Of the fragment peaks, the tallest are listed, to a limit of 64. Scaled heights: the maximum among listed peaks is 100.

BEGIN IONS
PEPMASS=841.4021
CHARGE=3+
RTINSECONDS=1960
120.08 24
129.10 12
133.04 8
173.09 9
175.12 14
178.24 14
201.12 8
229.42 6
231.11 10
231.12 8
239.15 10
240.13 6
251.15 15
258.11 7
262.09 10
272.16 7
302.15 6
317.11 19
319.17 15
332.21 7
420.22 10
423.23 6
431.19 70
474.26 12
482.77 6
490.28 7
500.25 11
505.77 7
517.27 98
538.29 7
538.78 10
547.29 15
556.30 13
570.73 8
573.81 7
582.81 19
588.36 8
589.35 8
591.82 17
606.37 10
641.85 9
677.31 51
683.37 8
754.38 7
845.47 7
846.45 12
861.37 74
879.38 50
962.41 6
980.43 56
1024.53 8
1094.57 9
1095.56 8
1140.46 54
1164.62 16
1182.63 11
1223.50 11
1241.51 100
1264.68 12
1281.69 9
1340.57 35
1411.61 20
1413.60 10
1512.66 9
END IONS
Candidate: QKHLVEQFTAVTC[+57.0215]TW[+15.9949]C[+57.0215]PTGSR 0.90
PTMs: carbamidomethylation on C13, oxidation on W15 and carbamidomethylation on C16; Formula: C108H168N32O34S2; Mass error: +0.1 ppm; Matched intensity: 86%; Bonds covered: 13 of 20; Precursor neutral mass: 2521.184 Da; Residues whose order the peaks leave open: Q1-V5, E6-F8, G19-S20
Peak identities: {"b2-18(2+)": 120.08, "immonium C(cam)": 133.04, "internal TA": 173.09, "y1": 175.12, "internal VT": 201.12, "b2-18": 239.15, "b2-17": 240.13, "internal HL": 251.15, "internal EQ": 258.11, "internal TC[+57.0215]": 262.09, "internal TAV": 272.16, "y3-17": 302.15, "y3": 319.17, "y4": 420.22, "b7-18(2+)": 423.23, "y7-18(2+)": 431.19, "b4-17": 490.28, "y5-17": 500.25, "b8(2+)": 505.77, "y5": 517.27, "b9-18(2+)": 547.29, "b9(2+)": 556.30, "y9(2+)": 570.73, "b10-18(2+)": 582.81, "b5-18": 588.36, "b5-17": 589.35, "b10(2+)": 591.82, "b5": 606.37, "y6": 677.31, "b12-17(2+)": 683.37, "b7-18": 845.47, "b7-17": 846.45, "y7-18": 861.37, "y7": 879.38, "y8-18": 962.41, "y8": 980.43, "b9-17": 1094.57, "y9": 1140.46, "b10-18": 1164.62, "b10": 1182.63, "y10-18": 1223.50, "y10": 1241.51, "b11-17": 1264.68, "b11": 1281.69, "y11": 1340.57, "y12": 1411.61, "y13": 1512.66}

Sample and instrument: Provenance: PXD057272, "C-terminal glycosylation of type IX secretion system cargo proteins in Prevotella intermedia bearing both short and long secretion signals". Organism of origin: Prevotella intermedia ATCC 25611 = DSM 20706. The sample: strain: ATCC 25611; medium: brain-heart infusion and tryptic soy broth with hemin, vitamin K and cysteine; time: 24 h growth. Digestion protease: trypsin. MS/MS acquired on Orbitrap Fusion Lumos.